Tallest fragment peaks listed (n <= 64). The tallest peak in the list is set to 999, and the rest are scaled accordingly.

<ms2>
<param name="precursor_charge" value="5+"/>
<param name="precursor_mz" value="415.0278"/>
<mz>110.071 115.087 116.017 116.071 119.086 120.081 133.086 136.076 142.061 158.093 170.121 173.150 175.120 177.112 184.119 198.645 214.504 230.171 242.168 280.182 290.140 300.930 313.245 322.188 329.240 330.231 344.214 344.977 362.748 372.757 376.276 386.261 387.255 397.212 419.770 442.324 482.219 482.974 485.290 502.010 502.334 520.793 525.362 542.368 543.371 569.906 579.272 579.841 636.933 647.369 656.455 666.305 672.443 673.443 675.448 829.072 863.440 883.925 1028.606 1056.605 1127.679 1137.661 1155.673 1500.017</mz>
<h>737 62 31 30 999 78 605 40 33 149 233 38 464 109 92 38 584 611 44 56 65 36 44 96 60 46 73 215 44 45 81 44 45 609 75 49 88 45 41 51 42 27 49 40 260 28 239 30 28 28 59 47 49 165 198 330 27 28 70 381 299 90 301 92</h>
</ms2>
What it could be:
1. [+229.1629]-HK[+229.1629]NMSVHLSPC[+57.0215]FR [99%]
Chemical formula: C85[13C]8H149N25[15N]2O22S2
Precursor error: +0.2 ppm
Matched intensity: 42%
Cleavages seen: 11 of 12
Protein match: Small ribosomal subunit protein uS17 (RPS11, P62280)
Protein positions: 106-118
Species: Homo sapiens
Neutral mass: 2070.103 Da
Identified fragments:
175.120 y1+
322.188 y2+
482.219 y3+
579.272 y4+
290.140 y4++
666.305 y5+
184.119 b1++
362.748 b2++
242.168 b2+++
419.770 b3++
280.182 b3+++
485.290 b4++
1056.605 b5+
1155.673 b6+
158.093 y1-NH3+
1137.661 b6-H2O+
1028.606 a5+
1127.679 a6+
110.071 H immonium
120.081 F immonium
230.171 cleaved tag

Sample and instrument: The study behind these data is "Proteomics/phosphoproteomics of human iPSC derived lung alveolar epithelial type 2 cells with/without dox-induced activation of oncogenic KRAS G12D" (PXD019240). This sample is of Homo sapiens origin. Recorded for this sample: strain: iPSC line with NKX2-1 GFP and SFTPC tdTomato reporters; material: iPSC-derived alveolar epithelial type 2 cells; genotype: doxycycline-inducible KRAS G12D in AAVS1; extract: whole proteome; tmt mix: doxycycline vs vehicle. Protease: trypsin. Measured on Q Exactive HF-X. These are deconvoluted peaks, so an ion of higher charge, the precursor included, can appear at its 1+ m/z.